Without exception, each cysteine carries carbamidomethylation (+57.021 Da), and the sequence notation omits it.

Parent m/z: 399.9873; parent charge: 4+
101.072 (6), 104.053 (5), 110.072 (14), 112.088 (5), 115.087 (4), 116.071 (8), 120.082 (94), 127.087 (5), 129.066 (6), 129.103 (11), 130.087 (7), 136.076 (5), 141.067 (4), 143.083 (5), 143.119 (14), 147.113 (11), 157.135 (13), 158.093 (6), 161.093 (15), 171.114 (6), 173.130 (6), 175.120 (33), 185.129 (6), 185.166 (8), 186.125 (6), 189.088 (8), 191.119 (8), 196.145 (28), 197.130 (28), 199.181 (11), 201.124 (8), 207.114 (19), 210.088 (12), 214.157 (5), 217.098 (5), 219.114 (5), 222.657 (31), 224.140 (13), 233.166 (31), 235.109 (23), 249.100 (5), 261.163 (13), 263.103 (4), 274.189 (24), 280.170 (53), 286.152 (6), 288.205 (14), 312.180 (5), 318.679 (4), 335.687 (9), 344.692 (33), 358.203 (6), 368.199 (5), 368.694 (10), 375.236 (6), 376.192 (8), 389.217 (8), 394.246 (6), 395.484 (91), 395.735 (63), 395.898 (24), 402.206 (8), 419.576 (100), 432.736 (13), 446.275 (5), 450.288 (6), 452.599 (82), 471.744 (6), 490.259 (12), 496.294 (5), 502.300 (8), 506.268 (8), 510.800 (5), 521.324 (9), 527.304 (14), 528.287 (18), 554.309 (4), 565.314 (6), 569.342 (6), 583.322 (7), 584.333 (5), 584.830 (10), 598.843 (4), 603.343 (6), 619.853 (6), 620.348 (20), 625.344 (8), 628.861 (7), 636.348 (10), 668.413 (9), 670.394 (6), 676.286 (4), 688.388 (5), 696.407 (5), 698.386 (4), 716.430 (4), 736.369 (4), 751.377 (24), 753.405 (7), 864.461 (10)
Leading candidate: QLVALLRDEDRLR
Reliability: 99%
Also possible: none
Elemental formula: C68H121N23O21 | Error: +5.8 ppm | Share of listed intensity explained: 50% | Cleavages seen: 10 of 12 | Order taken from the database: Q1-L2, L6-R7
Explained peaks: 101.072 a1; 112.088 imm. R-NH3; 143.119 int VA-CO; 157.135 int AL-CO; 158.093 y1-NH3; 171.114 int VA; 175.120 y1; 185.129 int AL; 214.157 a2; 222.657 y3 2+; 224.140 b2-H2O; 280.170 y4 2+; 288.205 y2; 335.687 y5-H2O 2+; 344.692 y5 2+; 358.203 y8 3+; 394.246 b4-H2O; 395.484 parent-H2O 4+; 395.735 parent-NH3 4+; 395.898 y9 3+; 402.206 y6 2+; 419.576 y10 3+; 446.275 b8-H2O 2+; 452.599 y11 3+; 471.744 y7-NH3 2+; 510.800 b9-H2O 2+; 528.287 y8-NH3 2+; 584.333 y9-H2O 2+; 584.830 y9-NH3 2+; 619.853 y10-H2O 2+; 620.348 y10-NH3 2+; 628.861 y10 2+

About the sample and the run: The sample under study is from Homo sapiens. Sample details: method: Q Exactive, LC-MS/MS. Digested with trypsin. Fragmentation by HCD.